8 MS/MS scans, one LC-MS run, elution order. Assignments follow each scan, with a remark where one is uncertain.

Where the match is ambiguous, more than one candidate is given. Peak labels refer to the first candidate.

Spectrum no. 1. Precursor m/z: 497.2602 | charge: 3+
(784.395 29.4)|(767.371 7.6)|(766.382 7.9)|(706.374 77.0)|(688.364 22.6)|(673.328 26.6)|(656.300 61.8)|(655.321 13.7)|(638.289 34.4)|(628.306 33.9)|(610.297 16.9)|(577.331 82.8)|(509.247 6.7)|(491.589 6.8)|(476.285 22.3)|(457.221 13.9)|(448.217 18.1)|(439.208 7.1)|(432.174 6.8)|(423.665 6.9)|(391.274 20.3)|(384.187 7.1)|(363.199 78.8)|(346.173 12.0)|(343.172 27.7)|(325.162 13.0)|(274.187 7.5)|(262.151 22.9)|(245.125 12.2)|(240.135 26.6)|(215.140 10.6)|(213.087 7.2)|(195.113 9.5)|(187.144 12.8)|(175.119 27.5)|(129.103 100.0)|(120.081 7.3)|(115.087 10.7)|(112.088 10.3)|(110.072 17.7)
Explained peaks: {"112.088": "imm. R-NH3", "175.119": "y1", "187.144": "int(TL-CO)", "215.140": "int(TL)", "245.125": "y2-NH3", "262.151": "y2", "325.162": "b3-H2O", "343.172": "b3", "346.173": "y3-NH3", "363.199": "y3", "384.187": "b7-NH3++", "448.217": "b8-H2O++", "457.221": "b8++", "476.285": "y4", "509.247": "b5-H2O", "577.331": "y5", "628.306": "a6", "638.289": "b6-H2O", "656.300": "b6", "688.364": "y6-H2O", "706.374": "y6", "766.382": "b7-H2O", "767.371": "b7-NH3", "784.395": "b7"}
Interpretation: EGRPSEKETLTSR
How sure: secure, 99%
Theoretical neutral mass: 1488.7532 Da
Residues the ladder does not order: E1-R3, P4-E6

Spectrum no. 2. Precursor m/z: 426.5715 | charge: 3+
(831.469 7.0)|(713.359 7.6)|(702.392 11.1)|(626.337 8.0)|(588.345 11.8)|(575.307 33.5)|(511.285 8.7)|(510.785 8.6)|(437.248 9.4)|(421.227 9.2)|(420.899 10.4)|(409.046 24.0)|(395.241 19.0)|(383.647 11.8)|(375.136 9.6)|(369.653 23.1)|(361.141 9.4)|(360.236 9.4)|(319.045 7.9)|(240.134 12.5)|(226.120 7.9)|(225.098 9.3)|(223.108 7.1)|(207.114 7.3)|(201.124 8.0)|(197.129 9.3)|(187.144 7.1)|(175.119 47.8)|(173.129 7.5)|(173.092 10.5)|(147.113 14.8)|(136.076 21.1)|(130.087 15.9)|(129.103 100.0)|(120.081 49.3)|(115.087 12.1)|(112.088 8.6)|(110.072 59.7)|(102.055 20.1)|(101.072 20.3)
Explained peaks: {"102.055": "imm. E", "112.088": "imm. R-NH3", "136.076": "imm. Y", "175.119": "y1", "240.134": "b2-H2O", "420.899": "p-NH3+++", "421.227": "b8++", "437.248": "y3", "510.785": "y9++", "511.285": "y9++ 13C", "575.307": "y10++"}
Interpretation: KEAREAGVYVR
How sure: probable, 90%
Theoretical neutral mass: 1276.6888 Da
Residues the ladder does not order: A3-V8, Y9-V10

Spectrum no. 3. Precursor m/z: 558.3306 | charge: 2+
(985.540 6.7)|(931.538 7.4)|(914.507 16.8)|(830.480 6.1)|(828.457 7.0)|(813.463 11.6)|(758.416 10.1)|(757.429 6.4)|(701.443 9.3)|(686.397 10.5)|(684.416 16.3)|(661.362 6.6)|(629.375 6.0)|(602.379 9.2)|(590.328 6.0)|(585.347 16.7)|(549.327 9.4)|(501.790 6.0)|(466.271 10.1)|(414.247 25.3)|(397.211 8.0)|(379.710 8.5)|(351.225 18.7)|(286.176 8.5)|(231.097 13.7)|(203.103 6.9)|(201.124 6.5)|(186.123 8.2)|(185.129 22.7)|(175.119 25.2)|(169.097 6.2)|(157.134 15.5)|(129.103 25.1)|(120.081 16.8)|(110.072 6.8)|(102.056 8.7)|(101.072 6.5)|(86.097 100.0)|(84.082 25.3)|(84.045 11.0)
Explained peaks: {"84.045": "imm. E-H2O", "86.097": "imm. L/I", "102.056": "imm. E", "157.134": "a2", "175.119": "y1", "185.129": "b2", "203.103": "int(TE-CO)", "231.097": "int(TE)", "286.176": "b3", "351.225": "y6++", "397.211": "b4-H2O", "414.247": "int(VASR)", "466.271": "y8++", "501.790": "y9++", "549.327": "p-H2O++", "585.347": "y5-NH3", "602.379": "y5", "684.416": "y6-NH3", "701.443": "y6", "813.463": "y7-NH3", "828.457": "b8", "830.480": "y7", "914.507": "y8-NH3", "931.538": "y8", "985.540": "y9-NH3"}
Interpretation: LATEVASRLR
How sure: secure, 99%
Theoretical neutral mass: 1114.6459 Da
Residues the ladder does not order: A6-R8

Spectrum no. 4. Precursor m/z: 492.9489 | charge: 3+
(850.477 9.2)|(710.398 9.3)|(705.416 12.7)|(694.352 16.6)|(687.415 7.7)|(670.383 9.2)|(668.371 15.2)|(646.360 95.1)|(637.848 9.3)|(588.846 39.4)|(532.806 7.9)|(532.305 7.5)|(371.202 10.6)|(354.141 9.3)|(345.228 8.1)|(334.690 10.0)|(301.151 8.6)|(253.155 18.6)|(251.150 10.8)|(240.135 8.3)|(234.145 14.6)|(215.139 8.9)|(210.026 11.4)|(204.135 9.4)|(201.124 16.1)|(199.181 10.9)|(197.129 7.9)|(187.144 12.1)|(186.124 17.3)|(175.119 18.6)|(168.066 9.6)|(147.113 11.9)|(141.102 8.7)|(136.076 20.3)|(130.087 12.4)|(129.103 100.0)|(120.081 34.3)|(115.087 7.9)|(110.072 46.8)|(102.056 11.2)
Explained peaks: {"136.076": "imm. Y", "175.119": "y1", "186.124": "b2", "301.151": "b3", "345.228": "y3", "532.305": "y9++", "532.806": "y9++ 13C", "588.846": "y10++", "637.848": "y11-NH3++", "646.360": "y11++", "670.383": "y6-NH3", "687.415": "y6", "850.477": "y7"}
Interpretation: GKDLGRYQTLIGR
How sure: secure, 99%
Theoretical neutral mass: 1475.8209 Da
Residues the ladder does not order: G1-K2, G5-R6, Q8-L10, I11-G12

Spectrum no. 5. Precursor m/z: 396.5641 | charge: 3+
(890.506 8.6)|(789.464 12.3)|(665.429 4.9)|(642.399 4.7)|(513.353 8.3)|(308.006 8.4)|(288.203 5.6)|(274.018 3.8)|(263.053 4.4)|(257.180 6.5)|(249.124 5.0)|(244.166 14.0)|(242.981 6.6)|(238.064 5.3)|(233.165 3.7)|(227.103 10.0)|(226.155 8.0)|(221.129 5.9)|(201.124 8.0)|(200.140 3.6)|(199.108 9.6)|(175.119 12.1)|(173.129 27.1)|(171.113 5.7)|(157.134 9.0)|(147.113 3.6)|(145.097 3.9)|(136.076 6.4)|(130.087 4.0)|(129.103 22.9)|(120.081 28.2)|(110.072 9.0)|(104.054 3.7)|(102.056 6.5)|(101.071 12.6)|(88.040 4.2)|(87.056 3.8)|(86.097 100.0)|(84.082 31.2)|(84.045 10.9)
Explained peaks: {"84.045": "imm. E-H2O", "84.082": "imm. K-NH3", "86.097": "imm. L/I", "102.056": "imm. E", "120.081": "imm. F", "171.113": "int(PT-CO)", "173.129": "a2", "175.119": "y1", "199.108": "int(PT)", "200.140": "y3-NH3++", "201.124": "b2", "221.129": "int(TF-CO)", "226.155": "int(PK)", "227.103": "int(EP)", "249.124": "int(TF)", "257.180": "y4++", "288.203": "y2", "513.353": "y4", "642.399": "y5", "789.464": "y6", "890.506": "y7"}
Interpretation: TVPTFEPKIR
How sure: secure, 99%
Theoretical neutral mass: 1186.6710 Da
Residues the ladder does not order: T1-V2, P7-K8

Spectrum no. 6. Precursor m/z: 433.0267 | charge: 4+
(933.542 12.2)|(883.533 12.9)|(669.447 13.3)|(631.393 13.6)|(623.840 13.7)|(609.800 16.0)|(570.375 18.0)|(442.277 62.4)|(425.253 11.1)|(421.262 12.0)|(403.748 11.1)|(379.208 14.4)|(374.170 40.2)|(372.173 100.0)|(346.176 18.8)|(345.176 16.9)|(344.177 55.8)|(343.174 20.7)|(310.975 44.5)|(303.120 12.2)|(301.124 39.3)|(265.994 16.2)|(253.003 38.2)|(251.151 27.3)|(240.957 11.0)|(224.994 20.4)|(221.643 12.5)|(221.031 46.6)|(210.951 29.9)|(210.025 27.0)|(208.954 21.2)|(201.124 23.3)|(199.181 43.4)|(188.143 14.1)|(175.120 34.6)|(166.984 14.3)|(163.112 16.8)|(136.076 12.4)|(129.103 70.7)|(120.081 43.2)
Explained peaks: {"175.120": "y1", "199.181": "a2", "221.643": "y4++", "379.208": "int(GAIH)", "421.262": "y11+++", "425.253": "y4-NH3", "442.277": "y4", "570.375": "y5", "631.393": "y11++", "669.447": "y6", "883.533": "y8"}
Interpretation: LLGAIHLKDVVKPGIR
How sure: probable, 90%
Theoretical neutral mass: 1728.0774 Da
Residues the ladder does not order: L1-I5, H6-K8, D9-V10, P13-I15

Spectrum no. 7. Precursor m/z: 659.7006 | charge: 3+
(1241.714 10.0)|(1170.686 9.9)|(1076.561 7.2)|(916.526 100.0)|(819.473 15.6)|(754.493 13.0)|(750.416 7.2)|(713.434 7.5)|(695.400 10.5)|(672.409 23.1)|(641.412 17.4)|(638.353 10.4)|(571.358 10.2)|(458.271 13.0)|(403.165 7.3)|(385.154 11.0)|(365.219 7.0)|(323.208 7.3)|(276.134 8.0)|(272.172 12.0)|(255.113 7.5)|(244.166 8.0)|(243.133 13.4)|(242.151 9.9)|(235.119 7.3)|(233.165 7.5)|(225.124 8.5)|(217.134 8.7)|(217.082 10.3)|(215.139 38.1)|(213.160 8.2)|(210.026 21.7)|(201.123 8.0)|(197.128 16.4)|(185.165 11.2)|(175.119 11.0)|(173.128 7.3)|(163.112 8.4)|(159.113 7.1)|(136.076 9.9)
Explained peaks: {"201.123": "y2-NH3", "215.139": "a2", "225.124": "b2-H2O", "243.133": "b2", "365.219": "y3", "638.353": "y12++", "750.416": "y14-NH3++"}
Interpretation: ELAFQLGLEGKQVAQFAK
How sure: uncertain, 60%
Close rivals: other [uncertain, 40%]

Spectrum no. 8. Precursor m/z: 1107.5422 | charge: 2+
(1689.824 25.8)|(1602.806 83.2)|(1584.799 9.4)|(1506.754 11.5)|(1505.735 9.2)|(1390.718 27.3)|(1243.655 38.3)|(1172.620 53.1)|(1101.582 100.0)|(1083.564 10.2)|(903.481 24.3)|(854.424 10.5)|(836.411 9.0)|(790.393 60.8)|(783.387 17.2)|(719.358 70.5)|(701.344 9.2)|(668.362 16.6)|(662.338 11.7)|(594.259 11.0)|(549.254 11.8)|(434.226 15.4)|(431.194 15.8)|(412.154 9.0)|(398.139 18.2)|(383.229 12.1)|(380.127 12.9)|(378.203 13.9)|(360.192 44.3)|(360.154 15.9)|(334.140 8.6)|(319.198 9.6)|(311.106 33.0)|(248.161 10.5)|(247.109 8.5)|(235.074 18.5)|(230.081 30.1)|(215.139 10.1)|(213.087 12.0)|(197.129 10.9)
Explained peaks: {"197.129": "b2-H2O", "213.087": "int(PD)", "215.139": "b2", "235.074": "int(M[+15.9949]S)", "248.161": "y2", "311.106": "int(YM[+15.9949])", "319.198": "y3", "334.140": "int(DFA)", "360.154": "int(PDF)", "360.192": "b3-H2O", "378.203": "b3", "380.127": "int(YM[+15.9949]S-H2O)", "383.229": "int(APTL)", "398.139": "int(YM[+15.9949]S)", "412.154": "int(TYM[+15.9949])", "431.194": "int(PDFA)", "434.226": "y4", "549.254": "y5", "594.259": "b5-H2O", "662.338": "y6", "701.344": "y7-H2O", "719.358": "y7", "790.393": "y8", "836.411": "y17-H2O++", "903.481": "y9", "1083.564": "y11-H2O", "1101.582": "y11", "1172.620": "y12", "1243.655": "y13", "1390.718": "y14", "1505.735": "y15", "1584.799": "y16-H2O", "1602.806": "y16", "1689.824": "y17"}
Interpretation: ITYM[+15.9949]SPDFAAPTLAGLDDATK
How sure: secure, 99%
Theoretical neutral mass: 2213.0562 Da
Residues the ladder does not order: I1-T2, P11-T12, T20-K21

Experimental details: The digestion used trypsin. The spectra come from Q Exactive HF, and fragmentation was by HCD.